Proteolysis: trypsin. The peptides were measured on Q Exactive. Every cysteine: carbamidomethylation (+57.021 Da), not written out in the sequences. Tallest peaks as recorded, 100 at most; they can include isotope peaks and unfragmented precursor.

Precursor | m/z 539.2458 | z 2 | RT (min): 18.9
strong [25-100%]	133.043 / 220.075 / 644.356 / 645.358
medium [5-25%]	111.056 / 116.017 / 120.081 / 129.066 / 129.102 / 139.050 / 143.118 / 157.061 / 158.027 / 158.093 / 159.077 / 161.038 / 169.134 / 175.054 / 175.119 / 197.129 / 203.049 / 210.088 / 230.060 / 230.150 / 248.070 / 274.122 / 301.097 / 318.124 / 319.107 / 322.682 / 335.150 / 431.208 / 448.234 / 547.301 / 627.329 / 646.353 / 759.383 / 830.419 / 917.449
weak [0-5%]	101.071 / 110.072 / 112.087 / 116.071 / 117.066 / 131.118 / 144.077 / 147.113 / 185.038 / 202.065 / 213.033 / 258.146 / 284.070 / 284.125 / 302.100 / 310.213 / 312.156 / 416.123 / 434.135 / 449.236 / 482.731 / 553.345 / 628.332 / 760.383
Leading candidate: CSADPVLCR
Confidence: 99%
Modified residues: only the fixed ones
Chemical formula: C42H72N14O15S2
Matched intensity: 71%
Cleavages seen: 8 of 8
Stretches of unproven order: none
Peak assignments:
y5	644.356
y5 isotope	645.358
a1	133.043
a2	220.075
y1	175.119
b2	248.070
b3-18	301.097
y2-17	318.124
int. PV-28	169.134
y3	448.234
int. PV	197.129
b2-18	230.060
y3-17	431.208
b3	319.107
y4	547.301
y5-17	627.329
y7	830.419
y2	335.150
y6	759.383
y1-17	158.093
int. SA	159.077
int. LC	274.122
y5^2+	322.682
y8	917.449
int. DPV	312.156
b4	434.135
int. PVL	310.213
Imm-R-17	112.087
y3 isotope	449.236
b4-18	416.123
y6 isotope	760.383
y5-17 isotope	628.332
b3-18 isotope	302.100
int. ADP	284.125